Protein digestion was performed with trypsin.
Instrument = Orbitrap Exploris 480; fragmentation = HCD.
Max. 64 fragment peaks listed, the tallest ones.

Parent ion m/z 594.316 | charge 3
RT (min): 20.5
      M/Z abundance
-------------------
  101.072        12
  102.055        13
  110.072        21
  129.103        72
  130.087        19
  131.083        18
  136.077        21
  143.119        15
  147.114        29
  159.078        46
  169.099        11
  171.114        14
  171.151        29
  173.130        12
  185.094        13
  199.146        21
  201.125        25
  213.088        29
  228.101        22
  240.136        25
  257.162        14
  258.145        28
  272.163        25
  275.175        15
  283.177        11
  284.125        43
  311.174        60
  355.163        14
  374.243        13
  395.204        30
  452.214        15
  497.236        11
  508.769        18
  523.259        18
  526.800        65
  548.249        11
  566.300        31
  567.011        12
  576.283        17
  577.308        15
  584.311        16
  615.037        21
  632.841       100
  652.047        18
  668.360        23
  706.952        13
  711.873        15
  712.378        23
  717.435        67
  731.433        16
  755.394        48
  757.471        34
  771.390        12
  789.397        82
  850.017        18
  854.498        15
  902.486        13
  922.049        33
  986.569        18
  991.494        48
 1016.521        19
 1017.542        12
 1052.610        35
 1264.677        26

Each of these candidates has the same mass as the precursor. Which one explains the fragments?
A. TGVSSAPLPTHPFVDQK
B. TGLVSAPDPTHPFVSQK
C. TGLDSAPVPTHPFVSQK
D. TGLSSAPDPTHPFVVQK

Answer: D

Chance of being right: 99%
Marked peaks: imm(Q) 101.072, imm(H) 110.072, y1-H2O 129.103, y1-NH3 130.087, a2 131.083, y1 147.114, b2 159.078, y2-H2O 257.162, y2-NH3 258.145, b3 272.163, y2 275.175, int. APD 284.125, y3 374.243, y9^2 526.800, int. PDPTH 548.249, y10^2 584.311, y11^2 632.841, y12^2 668.360, y13^2 711.873, y13^2 M+1 712.378, y6 717.435, y14^2 755.394, y7 854.498, y11 1264.677